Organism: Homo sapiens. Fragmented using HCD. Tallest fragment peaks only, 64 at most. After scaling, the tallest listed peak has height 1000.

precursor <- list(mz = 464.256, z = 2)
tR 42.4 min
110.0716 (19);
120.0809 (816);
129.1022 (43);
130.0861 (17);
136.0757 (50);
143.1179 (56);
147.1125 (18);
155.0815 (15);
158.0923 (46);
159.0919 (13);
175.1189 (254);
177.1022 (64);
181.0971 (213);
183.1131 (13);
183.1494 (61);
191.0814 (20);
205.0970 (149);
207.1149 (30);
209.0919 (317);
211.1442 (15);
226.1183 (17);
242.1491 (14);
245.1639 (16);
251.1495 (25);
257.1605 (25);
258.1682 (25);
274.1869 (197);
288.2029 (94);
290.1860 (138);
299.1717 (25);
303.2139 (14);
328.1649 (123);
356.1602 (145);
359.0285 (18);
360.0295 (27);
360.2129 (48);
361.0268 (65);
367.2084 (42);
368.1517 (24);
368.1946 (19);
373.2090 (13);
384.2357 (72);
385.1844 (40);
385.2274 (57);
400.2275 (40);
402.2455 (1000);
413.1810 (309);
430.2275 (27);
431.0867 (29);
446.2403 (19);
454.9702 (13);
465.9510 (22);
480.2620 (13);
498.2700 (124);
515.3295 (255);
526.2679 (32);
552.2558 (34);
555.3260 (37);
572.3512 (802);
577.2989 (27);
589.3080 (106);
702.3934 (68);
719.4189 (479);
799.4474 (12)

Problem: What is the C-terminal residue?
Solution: R (arginine).

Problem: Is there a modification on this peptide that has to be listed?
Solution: Yep: cyclisation to pyroglutamate on the N-terminus.

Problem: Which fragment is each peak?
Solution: y1 (175.1189) | y2 (274.1869) | y3 (402.2455) | y4 (515.3295) | y4 2+ (258.1682) | y5 (572.3512) | y6 (719.4189) | y6 2+ (360.2129) | b2 (209.0919) | b3 (356.1602) | b4 (413.1810) | b5 (526.2679) | y1-NH3 (158.0923) | y2-NH3 (257.1605) | y3-H2O (384.2357) | y5-NH3 (555.3260) | y6-NH3 (702.3934) | y7-NH3 (799.4474) | y7-NH3 2+ (400.2275) | b2-H2O (191.0814) | a2 (181.0971) | a3 (328.1649) | a4 (385.1844) | a5 (498.2700) | internal-FG-CO (177.1022) | internal-FG (205.0970) | internal-IQ (242.1491) | internal-GIQ (299.1717) | internal-FGIQ (446.2403) | F immonium (120.0809)

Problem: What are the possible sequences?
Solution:
1) (pyro)-QPFGIQVR	0.99